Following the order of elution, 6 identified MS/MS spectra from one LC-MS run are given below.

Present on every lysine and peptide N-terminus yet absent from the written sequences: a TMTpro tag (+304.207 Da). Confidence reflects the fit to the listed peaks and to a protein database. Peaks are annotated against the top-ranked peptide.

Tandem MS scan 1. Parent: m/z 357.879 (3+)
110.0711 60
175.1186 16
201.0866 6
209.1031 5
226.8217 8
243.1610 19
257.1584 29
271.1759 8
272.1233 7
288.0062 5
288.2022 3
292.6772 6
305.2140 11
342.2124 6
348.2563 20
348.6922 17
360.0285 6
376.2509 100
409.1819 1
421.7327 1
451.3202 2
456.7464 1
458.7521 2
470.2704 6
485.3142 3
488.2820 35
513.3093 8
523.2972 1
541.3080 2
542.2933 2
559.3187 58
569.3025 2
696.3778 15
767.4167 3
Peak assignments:
- imm H, 110.0711
- y1, 175.1186
- int AE, 201.0866
- int HA, 209.1031
- b2++, 257.1584
- y2-NH3, 271.1759
- int AEA, 272.1233
- y2, 288.2022
- b3++, 292.6772
- tag ion, 305.2140
- y3-NH3, 342.2124
- a1, 348.2563
- y6++, 348.6922
- b1, 376.2509
- int HAEA, 409.1819
- y4-H2O, 470.2704
- a2, 485.3142
- y4, 488.2820
- b2, 513.3093
- y5-H2O, 541.3080
- y5-NH3, 542.2933
- y5, 559.3187
- y6, 696.3778
Candidates:
1) AHAEALR (almost certain)
Theoretical neutral mass: 1070.6157 Da
Organism: Bdellovibrio bacteriovorus
Residues the ladder does not order: E4-A5

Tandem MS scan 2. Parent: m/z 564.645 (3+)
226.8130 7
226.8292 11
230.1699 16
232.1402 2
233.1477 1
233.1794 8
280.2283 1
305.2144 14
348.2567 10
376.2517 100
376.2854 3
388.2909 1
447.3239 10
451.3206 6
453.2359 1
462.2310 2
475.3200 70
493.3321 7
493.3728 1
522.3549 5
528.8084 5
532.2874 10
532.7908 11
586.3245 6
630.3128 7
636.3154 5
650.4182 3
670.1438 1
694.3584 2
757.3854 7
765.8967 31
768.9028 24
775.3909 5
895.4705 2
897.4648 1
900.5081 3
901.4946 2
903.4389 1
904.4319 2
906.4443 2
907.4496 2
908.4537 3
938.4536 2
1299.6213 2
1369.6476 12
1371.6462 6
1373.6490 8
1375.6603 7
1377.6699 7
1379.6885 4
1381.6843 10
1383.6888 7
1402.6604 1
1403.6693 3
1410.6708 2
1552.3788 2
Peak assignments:
- tag ion, 305.2144
- y1, 451.3206
- y2, 522.3549
- y6++, 528.8084
- y7++, 586.3245
- b3, 636.3154
- y3, 650.4182
- b4-NH3, 775.3909
- y5, 900.5081
- b5-NH3, 938.4536
Candidates:
1) SEDRYSQAK (highly likely)
Theoretical neutral mass: 1690.9135 Da
Organism: Bdellovibrio bacteriovorus
Residues the ladder does not order: S1-E2, Y5-S6

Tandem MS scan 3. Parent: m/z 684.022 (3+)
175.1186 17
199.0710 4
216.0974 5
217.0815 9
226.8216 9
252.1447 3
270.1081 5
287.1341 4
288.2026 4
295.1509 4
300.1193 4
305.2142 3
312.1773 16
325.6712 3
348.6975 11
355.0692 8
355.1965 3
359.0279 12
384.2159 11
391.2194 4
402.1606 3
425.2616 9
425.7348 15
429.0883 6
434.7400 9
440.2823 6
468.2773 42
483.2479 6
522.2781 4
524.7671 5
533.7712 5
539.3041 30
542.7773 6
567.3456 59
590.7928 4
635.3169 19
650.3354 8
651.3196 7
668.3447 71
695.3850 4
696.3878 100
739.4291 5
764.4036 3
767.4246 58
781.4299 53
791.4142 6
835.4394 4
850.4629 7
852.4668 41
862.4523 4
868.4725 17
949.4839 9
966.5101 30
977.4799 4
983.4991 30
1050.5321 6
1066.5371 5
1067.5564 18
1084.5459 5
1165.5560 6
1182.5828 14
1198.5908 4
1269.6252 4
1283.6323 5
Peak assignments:
- y1, 175.1186
- int TD-H2O, 199.0710
- int TN, 216.0974
- int TD, 217.0815
- int TNA, 287.1341
- y2-NH3, 295.1509
- tag ion, 305.2142
- y2, 312.1773
- y5-H2O++, 325.6712
- y6++, 391.2194
- int DTNA, 402.1606
- y3, 425.2616
- a1, 440.2823
- b1, 468.2773
- y4-NH3, 522.2781
- y4, 539.3041
- b2, 567.3456
- y5-H2O, 650.3354
- y5-NH3, 651.3196
- y5, 668.3447
- b3, 696.3878
- a4, 739.4291
- y6-NH3, 764.4036
- b4, 767.4246
- y6, 781.4299
- y7-NH3, 835.4394
- b5-H2O, 850.4629
- y7, 852.4668
- b5, 868.4725
- y8-NH3, 949.4839
- y8, 966.5101
- b6, 983.4991
- y9-NH3, 1050.5321
- b7-H2O, 1066.5371
- y9, 1067.5564
- b7, 1084.5459
- y10-NH3, 1165.5560
- y10, 1182.5828
- b8, 1198.5908
- b9, 1269.6252
- y11, 1283.6323
Candidates:
1) YVEATDTNAIENLHR (almost certain)
Theoretical neutral mass: 2049.0452 Da
Organism: Bdellovibrio bacteriovorus
Residues the ladder does not order: none

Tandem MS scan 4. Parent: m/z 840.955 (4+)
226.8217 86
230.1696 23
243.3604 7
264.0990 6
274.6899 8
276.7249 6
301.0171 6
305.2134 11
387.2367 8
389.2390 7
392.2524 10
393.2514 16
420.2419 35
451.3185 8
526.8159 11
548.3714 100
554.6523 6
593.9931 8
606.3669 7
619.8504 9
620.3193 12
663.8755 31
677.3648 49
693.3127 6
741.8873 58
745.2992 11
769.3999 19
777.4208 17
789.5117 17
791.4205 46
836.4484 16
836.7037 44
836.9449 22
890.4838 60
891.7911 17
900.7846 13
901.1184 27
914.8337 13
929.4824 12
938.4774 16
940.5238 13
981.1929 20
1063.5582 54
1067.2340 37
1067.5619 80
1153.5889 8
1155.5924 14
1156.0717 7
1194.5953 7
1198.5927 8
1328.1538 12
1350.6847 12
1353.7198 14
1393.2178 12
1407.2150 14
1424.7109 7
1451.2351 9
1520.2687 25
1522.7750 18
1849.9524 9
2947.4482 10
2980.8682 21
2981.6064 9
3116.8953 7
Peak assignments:
- y2++, 274.6899
- tag ion, 305.2134
- b1, 420.2419
- y1, 451.3185
- b4++, 526.8159
- y2, 548.3714
- y13+++, 593.9931
- b5++, 619.8504
- b3, 620.3193
- y9++, 663.8755
- b6++, 677.3648
- b7++, 741.8873
- b14+++, 769.3999
- y5, 789.5117
- b8++, 791.4205
- precursor-H2O++++, 836.4484
- precursor-NH3++++, 836.7037
- y13++, 890.4838
- b18+++, 900.7846
- b18+++ isotope, 901.1184
- b19+++, 938.4774
- y20+++, 981.1929
- b14++, 1153.5889
- b18++, 1350.6847
- b6, 1353.7198
- b19++, 1407.2150
Candidates:
1) DAEKWDEVPQIDRDHEGALPK (almost certain)
Theoretical neutral mass: 3359.7932 Da
Organism: Bdellovibrio bacteriovorus
Residues the ladder does not order: A2-E3, P9-D12, R13-D14, H15-E16, G17-A18

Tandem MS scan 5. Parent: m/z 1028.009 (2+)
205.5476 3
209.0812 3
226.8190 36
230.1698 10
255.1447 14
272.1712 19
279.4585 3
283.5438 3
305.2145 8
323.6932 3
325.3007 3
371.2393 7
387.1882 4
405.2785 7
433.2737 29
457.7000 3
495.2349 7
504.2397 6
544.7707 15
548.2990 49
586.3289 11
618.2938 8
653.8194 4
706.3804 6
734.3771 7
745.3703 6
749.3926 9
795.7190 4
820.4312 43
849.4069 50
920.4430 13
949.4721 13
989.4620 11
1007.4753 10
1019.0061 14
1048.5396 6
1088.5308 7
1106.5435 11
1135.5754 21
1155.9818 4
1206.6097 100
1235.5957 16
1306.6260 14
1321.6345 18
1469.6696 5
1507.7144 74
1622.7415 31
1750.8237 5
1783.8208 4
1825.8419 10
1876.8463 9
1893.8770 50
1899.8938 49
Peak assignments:
- y2-NH3, 255.1447
- y2, 272.1712
- tag ion, 305.2145
- y3, 371.2393
- int ASVE, 387.1882
- a1, 405.2785
- b1, 433.2737
- b2, 548.2990
- y5, 586.3289
- a3, 706.3804
- b3, 734.3771
- y6, 749.3926
- y7, 820.4312
- b4, 849.4069
- b5, 920.4430
- y8, 949.4721
- b6-H2O, 989.4620
- b6, 1007.4753
- precursor-H2O++, 1019.0061
- y9, 1048.5396
- b7-H2O, 1088.5308
- b7, 1106.5435
- y10, 1135.5754
- y11, 1206.6097
- b9, 1306.6260
- y12, 1321.6345
- y13, 1507.7144
- y14, 1622.7415
Candidates:
1) QDWDASVEAYSQVPR (almost certain)
Theoretical neutral mass: 2054.0030 Da
Organism: Bdellovibrio bacteriovorus
Residues the ladder does not order: S11-Q12, P14-R15

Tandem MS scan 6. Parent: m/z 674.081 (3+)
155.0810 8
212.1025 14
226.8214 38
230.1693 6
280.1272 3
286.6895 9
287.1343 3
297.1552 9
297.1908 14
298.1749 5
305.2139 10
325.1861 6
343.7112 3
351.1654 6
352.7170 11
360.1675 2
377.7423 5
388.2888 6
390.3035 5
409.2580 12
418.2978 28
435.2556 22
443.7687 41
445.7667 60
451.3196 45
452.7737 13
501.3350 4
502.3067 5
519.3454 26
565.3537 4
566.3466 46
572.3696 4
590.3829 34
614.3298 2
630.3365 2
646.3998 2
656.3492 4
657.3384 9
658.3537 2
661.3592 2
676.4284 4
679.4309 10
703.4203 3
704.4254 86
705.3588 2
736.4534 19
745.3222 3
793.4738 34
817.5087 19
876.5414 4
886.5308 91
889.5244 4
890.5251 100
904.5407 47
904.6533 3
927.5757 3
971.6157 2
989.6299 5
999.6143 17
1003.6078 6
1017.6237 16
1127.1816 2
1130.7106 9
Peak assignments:
- int PG, 155.0810
- int PGG, 212.1025
- int TAN, 287.1343
- tag ion, 305.2139
- int LPGG, 325.1861
- a1, 390.3035
- b1, 418.2978
- y6++, 445.7667
- y1, 451.3196
- b2-H2O, 501.3350
- y7++, 502.3067
- b2, 519.3454
- y2, 566.3466
- b3-H2O, 572.3696
- b3, 590.3829
- a4, 676.4284
- y3, 679.4309
- b4, 704.4254
- y4, 736.4534
- y5, 793.4738
- b5, 817.5087
- a6, 876.5414
- b6-H2O, 886.5308
- y6, 890.5251
- b6, 904.5407
- a7, 989.6299
- b7-H2O, 999.6143
- y7, 1003.6078
- b7, 1017.6237
- b8, 1130.7106
Candidates:
1) ITANLSILPGGLDK (almost certain)
Theoretical neutral mass: 2019.2225 Da
Organism: Bdellovibrio bacteriovorus
Residues the ladder does not order: none

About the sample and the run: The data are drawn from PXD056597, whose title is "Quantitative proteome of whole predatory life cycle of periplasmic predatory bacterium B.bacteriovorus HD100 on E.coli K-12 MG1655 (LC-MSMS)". The origin of the sample is Bdellovibrio bacteriovorus HD100. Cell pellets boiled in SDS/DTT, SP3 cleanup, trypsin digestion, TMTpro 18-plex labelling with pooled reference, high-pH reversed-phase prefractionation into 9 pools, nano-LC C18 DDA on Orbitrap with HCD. Conditions of this sample: strain: HD100 and K-12 MG1655; material: cell pellet; genotype: wild type; medium: Ca/HEPES buffer. Protease: trypsin. Run on Orbitrap Fusion Lumos.